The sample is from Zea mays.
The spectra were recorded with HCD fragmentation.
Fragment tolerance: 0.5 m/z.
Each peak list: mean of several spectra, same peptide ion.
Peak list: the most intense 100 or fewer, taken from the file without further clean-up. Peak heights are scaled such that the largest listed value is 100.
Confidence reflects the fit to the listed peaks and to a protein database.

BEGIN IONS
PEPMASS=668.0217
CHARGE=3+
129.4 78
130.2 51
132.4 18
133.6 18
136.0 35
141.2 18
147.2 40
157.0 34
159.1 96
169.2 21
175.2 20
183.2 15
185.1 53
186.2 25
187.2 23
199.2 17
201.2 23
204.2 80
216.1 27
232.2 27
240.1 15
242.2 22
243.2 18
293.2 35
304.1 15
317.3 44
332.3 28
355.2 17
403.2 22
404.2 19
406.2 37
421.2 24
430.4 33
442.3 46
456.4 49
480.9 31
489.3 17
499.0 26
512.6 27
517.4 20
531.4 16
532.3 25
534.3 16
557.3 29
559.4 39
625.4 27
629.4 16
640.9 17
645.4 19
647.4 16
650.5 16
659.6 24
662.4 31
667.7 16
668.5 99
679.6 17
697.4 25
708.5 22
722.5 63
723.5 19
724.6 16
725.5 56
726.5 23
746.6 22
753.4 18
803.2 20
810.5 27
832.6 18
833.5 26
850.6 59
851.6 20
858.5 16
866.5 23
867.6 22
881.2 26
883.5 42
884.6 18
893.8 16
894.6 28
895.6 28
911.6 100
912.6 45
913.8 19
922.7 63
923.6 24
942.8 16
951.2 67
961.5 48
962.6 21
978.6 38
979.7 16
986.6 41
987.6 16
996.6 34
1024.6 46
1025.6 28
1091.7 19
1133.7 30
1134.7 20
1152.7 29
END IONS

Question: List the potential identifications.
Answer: {"TGGANRPAWLQQYELIGK": "confident"}

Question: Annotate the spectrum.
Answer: 136.0 (Y immonium); 147.2 (y1); 204.2 (y2); 216.1 (b3); 317.3 (y3); 430.4 (y4); 456.4 (b9^2); 557.3 (b6); 559.4 (y5); 640.9 (b12^2); 662.4 (parent-H2O^3); 697.4 (a8); 722.5 (y6); 725.5 (b8); 726.5 (b8 M+1); 833.5 (y7-NH3); 850.6 (y7); 851.6 (y7 M+1); 858.5 (y14^2); 911.6 (b9); 912.6 (b9 M+1); 922.7 (y16^2); 951.2 (y17^2); 978.6 (y8); 979.7 (y8 M+1); 1024.6 (b10); 1025.6 (b10 M+1); 1091.7 (y9); 1152.7 (b11)